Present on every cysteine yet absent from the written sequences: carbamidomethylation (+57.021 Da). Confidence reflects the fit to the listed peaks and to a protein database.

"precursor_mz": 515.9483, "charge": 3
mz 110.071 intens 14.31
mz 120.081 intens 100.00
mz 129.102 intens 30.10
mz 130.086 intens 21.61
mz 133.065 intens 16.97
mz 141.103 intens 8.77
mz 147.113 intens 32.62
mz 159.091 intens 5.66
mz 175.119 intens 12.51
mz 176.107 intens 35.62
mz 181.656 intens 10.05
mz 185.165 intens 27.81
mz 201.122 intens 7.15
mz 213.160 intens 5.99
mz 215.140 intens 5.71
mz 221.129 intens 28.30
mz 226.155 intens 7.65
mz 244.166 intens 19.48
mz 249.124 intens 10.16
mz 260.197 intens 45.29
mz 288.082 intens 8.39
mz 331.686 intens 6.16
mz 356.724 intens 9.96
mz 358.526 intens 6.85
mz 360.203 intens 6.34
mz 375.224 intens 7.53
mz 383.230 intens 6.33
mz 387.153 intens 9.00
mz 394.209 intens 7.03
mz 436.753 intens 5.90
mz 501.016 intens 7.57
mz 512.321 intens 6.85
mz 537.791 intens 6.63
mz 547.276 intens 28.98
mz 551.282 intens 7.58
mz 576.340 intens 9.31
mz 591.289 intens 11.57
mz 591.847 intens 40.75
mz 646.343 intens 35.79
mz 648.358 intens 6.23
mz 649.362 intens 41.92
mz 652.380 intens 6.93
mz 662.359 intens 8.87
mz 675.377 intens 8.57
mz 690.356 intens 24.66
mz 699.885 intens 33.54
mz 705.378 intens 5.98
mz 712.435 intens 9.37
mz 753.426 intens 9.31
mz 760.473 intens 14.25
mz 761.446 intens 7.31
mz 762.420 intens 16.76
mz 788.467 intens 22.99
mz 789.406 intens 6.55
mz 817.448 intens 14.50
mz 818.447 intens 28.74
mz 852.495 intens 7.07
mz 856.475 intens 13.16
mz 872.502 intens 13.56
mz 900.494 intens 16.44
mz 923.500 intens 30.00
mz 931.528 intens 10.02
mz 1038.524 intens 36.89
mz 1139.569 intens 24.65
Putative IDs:
1) FTDARVPIVGDDIK (prob. 0.99)
Mods: none | Elemental formula: C69H112N18O22 | Error: +2.1 ppm | Matched intensity: 55% | Bonds covered: 11 of 13 | From protein: Inositol-3-phosphate synthase (ino1, P9WKI1) | Position in protein: 186-199 | Neutral mass: 1544.823 Da | Residues whose order the peaks leave open: A4-R5, G10-D11
Marked peaks: 147.11 [y1], 260.20 [y2], 375.22 [y3], 547.28 [y5], 646.34 [y6], 856.48 [y8], 591.85 [y11^2], 649.36 [y12^2], 699.89 [y13^2], 249.12 [b2], 591.29 [b5], 690.36 [b6], 394.21 [b7^2], 900.49 [b8], 129.10 [y1-18], 130.09 [y1-17], 221.13 [a2], 662.36 [a6], 872.50 [a8], 185.17 [internal IV-28], 213.16 [internal IV], 288.08 [internal GDD], 387.15 [internal VGDD], 120.08 [imm F]

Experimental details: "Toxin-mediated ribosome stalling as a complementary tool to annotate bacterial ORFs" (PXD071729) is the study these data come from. Sample origin: Mycobacterium tuberculosis H37Rv. Digestion of the proteins employed trypsin. Instrument: Orbitrap Eclipse.